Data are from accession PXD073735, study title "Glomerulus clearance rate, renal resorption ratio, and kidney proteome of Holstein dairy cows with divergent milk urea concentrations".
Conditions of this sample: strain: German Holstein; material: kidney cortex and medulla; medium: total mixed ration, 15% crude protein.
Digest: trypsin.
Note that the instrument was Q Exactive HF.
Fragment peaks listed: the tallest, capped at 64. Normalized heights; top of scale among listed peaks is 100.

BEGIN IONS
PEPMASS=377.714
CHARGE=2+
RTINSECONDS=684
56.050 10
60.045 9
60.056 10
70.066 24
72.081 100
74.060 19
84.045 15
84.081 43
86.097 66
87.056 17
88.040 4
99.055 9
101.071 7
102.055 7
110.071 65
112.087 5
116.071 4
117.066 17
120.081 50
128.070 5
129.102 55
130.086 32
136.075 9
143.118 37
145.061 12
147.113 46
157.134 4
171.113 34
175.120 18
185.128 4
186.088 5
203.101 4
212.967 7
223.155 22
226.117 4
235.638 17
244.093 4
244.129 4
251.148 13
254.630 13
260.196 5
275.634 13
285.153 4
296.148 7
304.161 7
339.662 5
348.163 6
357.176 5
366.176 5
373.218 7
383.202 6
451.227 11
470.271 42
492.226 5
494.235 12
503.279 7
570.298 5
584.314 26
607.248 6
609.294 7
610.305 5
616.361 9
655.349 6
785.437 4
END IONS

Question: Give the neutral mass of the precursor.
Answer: Evaluating 2 × (m/z − 1.00728) gives 753.413 Da.

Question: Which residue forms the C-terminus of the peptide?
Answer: Proline (P)

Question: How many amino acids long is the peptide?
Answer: Number of residues: 7.

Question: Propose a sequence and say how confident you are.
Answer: VANPTRP
Assignment confidence: 0.99
Lower-ranked matches: nothing close

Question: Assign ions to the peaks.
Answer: 72.081 -> immonium V | 470.271 -> y4 | 143.118 -> a2 | 171.113 -> b2 | 584.314 -> y5 | 70.066 -> immonium P | 74.060 -> immonium T | 87.056 -> immonium N | 235.638 -> y4^2+ | 373.218 -> y3 | 655.349 -> y6 | 112.087 -> immonium R-NH3 | 285.153 -> b3 | 116.071 -> y1